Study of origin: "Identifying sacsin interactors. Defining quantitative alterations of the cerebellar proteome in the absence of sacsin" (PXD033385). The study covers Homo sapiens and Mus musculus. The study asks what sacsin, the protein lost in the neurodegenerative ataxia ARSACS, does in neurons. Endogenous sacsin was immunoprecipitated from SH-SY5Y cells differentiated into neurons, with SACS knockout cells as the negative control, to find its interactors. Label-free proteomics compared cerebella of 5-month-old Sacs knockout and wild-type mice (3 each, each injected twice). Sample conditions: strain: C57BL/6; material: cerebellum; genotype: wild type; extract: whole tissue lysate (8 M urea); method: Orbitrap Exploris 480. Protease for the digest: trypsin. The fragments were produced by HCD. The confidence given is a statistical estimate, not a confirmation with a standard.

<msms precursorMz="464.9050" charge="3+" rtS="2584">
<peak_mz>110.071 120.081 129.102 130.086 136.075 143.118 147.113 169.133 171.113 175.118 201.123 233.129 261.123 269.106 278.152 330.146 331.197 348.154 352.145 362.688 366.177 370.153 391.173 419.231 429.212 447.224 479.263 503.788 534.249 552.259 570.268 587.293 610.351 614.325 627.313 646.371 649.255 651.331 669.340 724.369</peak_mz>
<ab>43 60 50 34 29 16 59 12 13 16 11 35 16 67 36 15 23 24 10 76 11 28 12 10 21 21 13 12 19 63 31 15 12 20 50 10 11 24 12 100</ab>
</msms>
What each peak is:
y1 +K 147.113
y2 +M 278.152
y5 +YSV 627.313
y6 +P 724.369
y6^2 362.688
b2 +MH 269.106
b3 +T 370.153
b5 +IS 570.268
b6 +V 669.340
y1-H2O 129.102
y1-NH3 130.086
y2-NH3 261.123
y4-NH3 447.224
b3-H2O 352.145
b5-H2O 552.259
b6-H2O 651.331
internal IS 201.123
internal PYS-H2O 330.146
internal PYS 348.154
imm(H) 110.071
imm(Y) 136.075
Suggested sequence: MHTISVPYSVMK (almost certain)
PTMs: none
Formula: C62H101N15O17S2
Calculated monoisotopic mass: 1391.6941 Da
Error: -0.7 ppm
Intensity explained: 70%
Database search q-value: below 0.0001
Order not fixed by the main ion series: M1-H2, I4-S5, Y8-V10